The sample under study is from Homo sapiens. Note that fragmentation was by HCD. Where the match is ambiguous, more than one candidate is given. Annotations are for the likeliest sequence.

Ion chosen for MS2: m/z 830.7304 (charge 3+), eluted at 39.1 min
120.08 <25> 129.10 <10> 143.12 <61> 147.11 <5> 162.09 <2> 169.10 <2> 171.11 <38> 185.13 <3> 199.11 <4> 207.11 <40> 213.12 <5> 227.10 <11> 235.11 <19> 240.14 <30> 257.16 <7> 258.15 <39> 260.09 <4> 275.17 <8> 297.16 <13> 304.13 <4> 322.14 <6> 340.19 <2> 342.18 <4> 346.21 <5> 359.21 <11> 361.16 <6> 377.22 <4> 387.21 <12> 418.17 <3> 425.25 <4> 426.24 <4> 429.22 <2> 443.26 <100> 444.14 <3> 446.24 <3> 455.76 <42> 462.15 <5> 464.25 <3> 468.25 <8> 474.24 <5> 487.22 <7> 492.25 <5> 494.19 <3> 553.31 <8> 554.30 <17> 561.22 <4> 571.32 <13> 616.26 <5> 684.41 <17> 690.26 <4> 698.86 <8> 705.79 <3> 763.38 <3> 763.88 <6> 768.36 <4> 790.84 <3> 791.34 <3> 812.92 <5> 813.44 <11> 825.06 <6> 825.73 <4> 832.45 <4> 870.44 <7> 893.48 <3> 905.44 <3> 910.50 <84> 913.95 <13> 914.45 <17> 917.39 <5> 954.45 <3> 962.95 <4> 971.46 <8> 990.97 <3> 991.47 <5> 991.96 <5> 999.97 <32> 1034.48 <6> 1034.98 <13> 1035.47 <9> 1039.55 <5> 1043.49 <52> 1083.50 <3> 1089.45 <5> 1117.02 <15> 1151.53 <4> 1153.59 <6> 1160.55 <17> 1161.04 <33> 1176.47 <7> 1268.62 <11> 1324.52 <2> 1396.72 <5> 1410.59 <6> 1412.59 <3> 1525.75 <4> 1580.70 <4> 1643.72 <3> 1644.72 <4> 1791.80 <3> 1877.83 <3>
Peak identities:
ion	m/z
y4	443.26
y8	910.50
a2	143.12
y19(2+)	1043.49
y8(2+)	455.76
internal SF-28	207.11
b3	258.15
b2	171.11
y21(2+) 13C	1161.04
y18(2+)	999.97
b3-18	240.14
Imm-F	120.08
internal SF	235.11
y16(2+) 13C	914.45
y5-17	554.30
y6	684.41
y21(2+)	1160.55
y20(2+)	1117.02
y19-17(2+)	1034.98
y5	571.32
internal QPA	297.16
y16(2+)	913.95
b4-18	387.21
y11	1268.62
internal EP	227.10
y1-18	129.10
y2	275.17
y12(2+)	698.86
internal PEIQ	468.25
y17(2+)	971.46
internal EKDN	487.22
y15(2+)	870.44
y2-18	257.16
y19-18(2+)	1034.48
internal SFS	322.14
y13(2+) 13C	763.88
y10	1153.59
precursor-17(3+)	825.06
y1	147.11
y12	1396.72
y14(2+)	812.92
y9	1039.55
y3	346.21
b5	492.25
y18-17(2+)	991.47
b5-18	474.24
y13	1525.75
b15	1580.70
y21-18(2+)	1151.53
internal EP-28	199.11
y4-17	426.24
internal SGD	260.09
internal SFS-18	304.13
y4-18	425.25
y17-17(2+)	962.95
a5	464.25
b15(2+) 13C	791.34
y13(2+)	763.38
y18-18(2+)	990.97
b15(2+)	790.84
y8-17	893.48
y16-17(2+)	905.44
internal PA	169.10
internal PEI	340.19
Interpretation: GLSFSGDSDVEKDNEPEIQPAQK
Chance of being right: 0.99
Modifications: none
Formula: C105H164N28O42
Monoisotopic mass: 2489.1558 Da
Protein match: PiggyBac transposable element-derived protein 1 (PGBD1, Q96JS3)
Taxon: Homo sapiens